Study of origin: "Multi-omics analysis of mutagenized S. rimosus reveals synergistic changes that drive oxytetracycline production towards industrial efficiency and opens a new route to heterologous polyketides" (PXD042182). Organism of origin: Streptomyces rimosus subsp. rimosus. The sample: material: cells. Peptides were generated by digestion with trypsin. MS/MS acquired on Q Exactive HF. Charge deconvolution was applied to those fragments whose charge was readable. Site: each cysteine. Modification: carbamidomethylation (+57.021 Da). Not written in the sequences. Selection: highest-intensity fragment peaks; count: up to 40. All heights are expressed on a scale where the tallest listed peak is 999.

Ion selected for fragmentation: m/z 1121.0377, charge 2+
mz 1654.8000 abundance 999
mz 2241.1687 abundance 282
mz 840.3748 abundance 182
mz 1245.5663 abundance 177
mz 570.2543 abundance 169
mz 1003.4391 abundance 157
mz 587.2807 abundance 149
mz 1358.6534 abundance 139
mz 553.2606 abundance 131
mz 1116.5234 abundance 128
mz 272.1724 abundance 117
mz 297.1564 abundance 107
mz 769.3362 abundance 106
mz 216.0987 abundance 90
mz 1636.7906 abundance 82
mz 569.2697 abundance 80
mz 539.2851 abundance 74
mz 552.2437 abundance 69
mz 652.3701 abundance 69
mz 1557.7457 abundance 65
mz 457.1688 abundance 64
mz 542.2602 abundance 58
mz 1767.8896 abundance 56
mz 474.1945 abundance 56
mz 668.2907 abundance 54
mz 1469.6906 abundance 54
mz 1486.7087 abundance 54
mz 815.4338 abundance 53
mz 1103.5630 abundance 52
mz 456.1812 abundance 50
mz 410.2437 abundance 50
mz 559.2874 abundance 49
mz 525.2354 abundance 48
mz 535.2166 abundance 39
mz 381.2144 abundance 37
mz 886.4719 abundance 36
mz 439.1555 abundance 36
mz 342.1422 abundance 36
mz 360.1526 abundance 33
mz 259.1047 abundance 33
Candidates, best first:
1. NTGSNLPAQIELYATDGDAYK: 0.99
PTMs: none
Elemental formula: C97H149N25O36
Monoisotopic mass: 2240.0597 Da
Precursor mass error: +0.5 ppm
Intensity explained: 82%
Backbone bonds with an ion: 15 of 20
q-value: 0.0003
Organism: Streptomyces rimosus
Peaks accounted for: b2 216.0987, int GSN 259.1047, int PAQ 297.1564, b4-18 342.1422, b4 360.1526, y3 381.2144, int LPAQ 410.2437, b5-18 456.1812, b5-17 457.1688, b5 474.1945, int PAQIE 539.2851, y5 553.2606, a6 559.2874, b6-18 569.2697, b6-17 570.2543, b6 587.2807, int PAQIEL 652.3701, y6 668.2907, y7 769.3362, y8 840.3748, y9 1003.4391, y10 1116.5234, y11 1245.5663, y12 1358.6534, y13-17 1469.6906, y13 1486.7087, y14 1557.7457, y15-18 1636.7906, y15 1654.8000, y16 1767.8896